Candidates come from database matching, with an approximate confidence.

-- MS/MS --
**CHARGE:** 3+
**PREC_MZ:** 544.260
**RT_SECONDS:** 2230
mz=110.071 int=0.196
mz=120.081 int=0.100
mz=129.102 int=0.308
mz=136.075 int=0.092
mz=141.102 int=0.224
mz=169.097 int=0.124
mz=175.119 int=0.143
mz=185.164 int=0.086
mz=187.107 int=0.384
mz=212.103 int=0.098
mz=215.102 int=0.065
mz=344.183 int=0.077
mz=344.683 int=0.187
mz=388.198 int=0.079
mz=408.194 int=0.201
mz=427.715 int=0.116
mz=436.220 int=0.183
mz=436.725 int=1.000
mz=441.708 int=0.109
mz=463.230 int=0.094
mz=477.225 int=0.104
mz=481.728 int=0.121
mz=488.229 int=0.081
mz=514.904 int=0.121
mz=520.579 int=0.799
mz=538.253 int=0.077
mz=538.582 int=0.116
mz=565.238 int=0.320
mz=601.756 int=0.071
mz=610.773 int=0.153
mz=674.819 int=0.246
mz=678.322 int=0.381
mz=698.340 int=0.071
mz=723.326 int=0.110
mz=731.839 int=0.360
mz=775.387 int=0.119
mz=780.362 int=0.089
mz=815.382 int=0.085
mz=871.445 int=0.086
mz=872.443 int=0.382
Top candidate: APNKEEFHLETC[+57.0215]R
Match confidence: 0.99
Matched intensity: 54%
Order not shown by the fragments: E10-C12
Fragment matches: 110.071 -> imm(H); 120.081 -> imm(F); 141.102 -> a2; 169.097 -> b2; 175.119 -> y1; 212.103 -> int PN; 344.183 -> int LET; 408.194 -> y6(2+); 477.225 -> b8(2+); 481.728 -> y7(2+); 488.229 -> y11(3+); 520.579 -> y12(3+); 538.253 -> p-18(3+); 538.582 -> p-17(3+); 565.238 -> y4; 610.773 -> y9(2+); 674.819 -> y10(2+); 678.322 -> y5; 723.326 -> y11-17(2+); 731.839 -> y11(2+); 780.362 -> y12(2+); 815.382 -> y6

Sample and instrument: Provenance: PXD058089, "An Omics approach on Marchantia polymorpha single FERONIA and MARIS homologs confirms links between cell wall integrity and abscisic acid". organism=Marchantia polymorpha. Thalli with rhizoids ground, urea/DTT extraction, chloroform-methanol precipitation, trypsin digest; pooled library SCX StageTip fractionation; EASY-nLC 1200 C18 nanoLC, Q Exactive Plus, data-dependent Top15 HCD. Experimental condition: run type: fraction series; material: thallus with rhizoids; pooled conditions: Tak-1, Tak-2, Mpfer-1, Mpmri-1; extract: strong cation exchange fractionation; fraction: SCX fraction 8. The proteins had been digested by trypsin. Spectra from Q Exactive Plus, fragmentation method HCD.